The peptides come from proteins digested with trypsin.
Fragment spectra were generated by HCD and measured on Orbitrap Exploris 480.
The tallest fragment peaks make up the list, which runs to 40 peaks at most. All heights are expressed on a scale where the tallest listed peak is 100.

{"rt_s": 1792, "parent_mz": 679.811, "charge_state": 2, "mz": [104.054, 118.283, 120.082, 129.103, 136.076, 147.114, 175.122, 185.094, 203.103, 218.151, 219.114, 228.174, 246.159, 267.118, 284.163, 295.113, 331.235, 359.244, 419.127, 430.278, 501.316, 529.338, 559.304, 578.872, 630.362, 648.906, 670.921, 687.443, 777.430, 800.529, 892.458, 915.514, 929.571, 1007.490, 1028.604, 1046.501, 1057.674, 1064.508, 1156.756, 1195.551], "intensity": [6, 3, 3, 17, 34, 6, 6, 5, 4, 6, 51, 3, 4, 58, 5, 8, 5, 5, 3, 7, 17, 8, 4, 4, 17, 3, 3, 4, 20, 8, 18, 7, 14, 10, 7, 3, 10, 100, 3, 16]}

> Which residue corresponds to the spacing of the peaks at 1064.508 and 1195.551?
The spacing of 131.043 matches methionine (M), whose residue mass is 131.040.

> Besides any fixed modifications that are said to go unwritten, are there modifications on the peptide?
No, nothing to report.

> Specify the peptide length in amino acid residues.
Its length is 12 residues.

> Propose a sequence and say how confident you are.
YMGDDFEAALAR [0.99]

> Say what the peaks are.
y10 = 1064.508, a2 = 267.118, imm(Y) = 136.076, y7 = 777.430, y8 = 892.458, y6 = 630.362, y5 = 501.316, y11 = 1195.551, y9 = 1007.490, b2 = 295.113, y4 = 430.278, imm(M) = 104.054, y1 = 175.122, y3 = 359.244, y2 = 246.159, imm(F) = 120.082, int MGDD = 419.127, y10-H2O = 1046.501